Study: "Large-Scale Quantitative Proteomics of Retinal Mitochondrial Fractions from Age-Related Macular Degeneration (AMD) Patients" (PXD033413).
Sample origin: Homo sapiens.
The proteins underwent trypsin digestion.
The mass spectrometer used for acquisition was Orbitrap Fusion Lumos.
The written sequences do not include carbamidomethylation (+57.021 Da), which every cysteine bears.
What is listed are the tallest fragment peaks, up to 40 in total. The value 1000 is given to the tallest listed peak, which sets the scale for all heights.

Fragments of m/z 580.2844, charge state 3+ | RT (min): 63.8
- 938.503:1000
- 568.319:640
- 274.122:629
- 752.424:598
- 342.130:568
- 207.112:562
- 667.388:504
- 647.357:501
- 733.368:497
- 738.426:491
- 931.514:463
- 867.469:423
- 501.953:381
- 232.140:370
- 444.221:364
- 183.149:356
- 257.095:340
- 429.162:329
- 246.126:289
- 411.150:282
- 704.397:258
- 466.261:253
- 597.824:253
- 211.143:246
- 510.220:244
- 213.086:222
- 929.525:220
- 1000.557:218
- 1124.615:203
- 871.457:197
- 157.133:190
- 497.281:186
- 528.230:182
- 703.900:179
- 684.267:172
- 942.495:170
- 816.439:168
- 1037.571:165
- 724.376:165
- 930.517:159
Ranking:
1. ICPDESVAEAVANHVK - 0.99
Modifications: only the fixed ones
Chemical formula: C73H119N21O26S
Calculated monoisotopic mass: 1737.8356 Da
Error: -2.4 ppm
Intensity explained: 46%
Cleavages seen: 9 of 15
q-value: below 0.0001
Peak annotations: y9 (938.503) | y5 (568.319) | b2 (274.122) | int(PDE) (342.130) | y6 (667.388) | y14(2+) (733.368) | y7 (738.426) | y8 (867.469) | int(PDES) (429.162) | a2 (246.126) | y11 (1124.615) | y4 (497.281) | int(PDESV) (528.230) | b6-H2O (684.267) | y10 (1037.571)
Likely interfering peptide: AYPLVGHALLMKPDGR, 3+, precursor 579.99. Ions: y2 (232.140) | y4 (444.221) | y7 (816.439) | y8 (929.525) | y9 (1000.557)